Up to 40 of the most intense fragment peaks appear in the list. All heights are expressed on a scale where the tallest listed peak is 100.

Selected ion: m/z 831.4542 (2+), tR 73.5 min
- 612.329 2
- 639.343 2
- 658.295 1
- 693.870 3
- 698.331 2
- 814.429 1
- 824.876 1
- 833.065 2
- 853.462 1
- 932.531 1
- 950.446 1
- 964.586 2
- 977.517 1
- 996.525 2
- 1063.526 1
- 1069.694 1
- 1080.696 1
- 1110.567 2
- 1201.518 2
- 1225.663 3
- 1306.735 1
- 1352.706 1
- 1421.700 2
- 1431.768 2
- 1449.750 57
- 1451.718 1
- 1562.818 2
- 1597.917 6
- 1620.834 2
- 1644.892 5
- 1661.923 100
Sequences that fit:
- VIPELNGKLTGM(ox)AFR: 99%
Mass error: -1.9 ppm
Matched intensity: 35%
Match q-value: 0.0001
Source protein: Glyceraldehyde-3-phosphate dehydrogenase (GAPDH, P04406)
Precursor neutral mass: 1660.894 Da
Residues whose order the peaks leave open: G7-L9, T10-R15
Fragment assignments: 698.331: y6; 996.525: y9; 1110.567: y10; 612.329: y11++; 1352.706: y12; 1449.750: y13; 1562.818: y14; 964.586: b9; 932.531: y9-CH4SO; 1431.768: y13-H2O; 639.343: internal PELNGK

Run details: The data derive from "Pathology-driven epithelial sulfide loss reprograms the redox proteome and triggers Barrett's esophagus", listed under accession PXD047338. The sample comes from Homo sapiens. Conditions of this sample: material: esophageal biopsy. Digested with trypsin. Instrument of acquisition: timsTOF Pro 2.